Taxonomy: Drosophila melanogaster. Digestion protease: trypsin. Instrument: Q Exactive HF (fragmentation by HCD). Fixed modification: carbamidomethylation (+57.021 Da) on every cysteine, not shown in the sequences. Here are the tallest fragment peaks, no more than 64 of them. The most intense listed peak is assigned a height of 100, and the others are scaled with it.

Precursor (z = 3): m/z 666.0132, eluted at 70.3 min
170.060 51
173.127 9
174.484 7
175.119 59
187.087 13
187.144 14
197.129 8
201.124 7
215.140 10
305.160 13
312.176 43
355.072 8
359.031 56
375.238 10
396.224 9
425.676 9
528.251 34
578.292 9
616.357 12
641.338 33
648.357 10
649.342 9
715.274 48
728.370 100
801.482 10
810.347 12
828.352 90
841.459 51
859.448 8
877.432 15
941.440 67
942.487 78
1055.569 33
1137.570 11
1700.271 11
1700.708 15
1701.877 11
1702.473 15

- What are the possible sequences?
  HSM[Oxidation]IDDILLTLSLSEHR
Est. probability: 99%

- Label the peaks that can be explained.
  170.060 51 ?
173.127 9 internal LS-CO
174.484 7 ?
175.119 59 y1
187.087 13 ?
187.144 14 internal LT-CO
197.129 8 internal LT-H2O
201.124 7 internal LS
215.140 10 internal LT
305.160 13 ?
312.176 43 y2
355.072 8 ?
359.031 56 ?
375.238 10 ?
396.224 9 ?
425.676 9 ?
528.251 34 y4
578.292 9 b10++
616.357 12 ?
641.338 33 y5
648.357 10 ?
649.342 9 ?
715.274 48 b6
728.370 100 y6
801.482 10 ?
810.347 12 b7-H2O
828.352 90 b7
841.459 51 y7
859.448 8 ?
877.432 15 ?
941.440 67 b8
942.487 78 y8
1055.569 33 y9
1137.570 11 b10-H2O
1700.271 11 ?
1700.708 15 ?
1701.877 11 ?
1702.473 15 ?

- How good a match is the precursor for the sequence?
  m/z (calc) = 666.0105; error = +4.1 ppm.